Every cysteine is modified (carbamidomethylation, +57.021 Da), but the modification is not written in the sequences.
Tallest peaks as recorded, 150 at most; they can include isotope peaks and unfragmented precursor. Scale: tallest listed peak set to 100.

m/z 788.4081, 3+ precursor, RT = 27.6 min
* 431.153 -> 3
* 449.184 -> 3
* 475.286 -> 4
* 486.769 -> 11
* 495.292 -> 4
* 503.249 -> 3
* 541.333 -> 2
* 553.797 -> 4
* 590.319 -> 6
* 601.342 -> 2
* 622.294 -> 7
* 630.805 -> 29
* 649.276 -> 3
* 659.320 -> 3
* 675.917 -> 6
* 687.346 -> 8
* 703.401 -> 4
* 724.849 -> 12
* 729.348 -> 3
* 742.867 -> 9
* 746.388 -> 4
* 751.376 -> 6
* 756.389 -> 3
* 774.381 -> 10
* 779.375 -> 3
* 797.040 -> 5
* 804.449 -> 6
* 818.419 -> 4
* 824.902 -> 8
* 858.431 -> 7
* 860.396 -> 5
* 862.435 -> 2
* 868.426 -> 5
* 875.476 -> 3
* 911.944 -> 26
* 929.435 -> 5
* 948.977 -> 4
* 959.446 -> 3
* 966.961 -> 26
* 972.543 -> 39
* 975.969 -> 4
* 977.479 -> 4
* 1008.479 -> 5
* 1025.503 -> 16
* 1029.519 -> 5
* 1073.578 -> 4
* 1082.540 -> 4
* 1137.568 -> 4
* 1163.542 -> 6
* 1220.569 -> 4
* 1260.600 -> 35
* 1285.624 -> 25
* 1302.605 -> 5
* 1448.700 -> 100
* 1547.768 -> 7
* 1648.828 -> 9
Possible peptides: {"VTIVQSSTVYN[-17.0265]DTPATIDKAEK": 0.70, "anything else": 0.30}
Fragment ions: 475.286 is y4, 590.319 is y5, 703.401 is y6, 804.449 is y7, 875.476 is y8, 972.543 is y9, 486.769 is y9^2, 1073.578 is y10, 1285.624 is y12, 1448.700 is y13, 724.849 is y13^2, 1547.768 is y14, 774.381 is y14^2, 1648.828 is y15, 824.902 is y15^2, 868.426 is y16^2, 911.944 is y17^2, 975.969 is y18^2, 1025.503 is y19^2, 541.333 is b5, 966.961 is y18-H2O^2

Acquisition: In terms of species, the sample is from Arabidopsis thaliana. Experimental condition: material: rosette leaf, StrepTactin affinity eluate. The peptides come from proteins digested with trypsin. For these measurements the instrument was Q Exactive.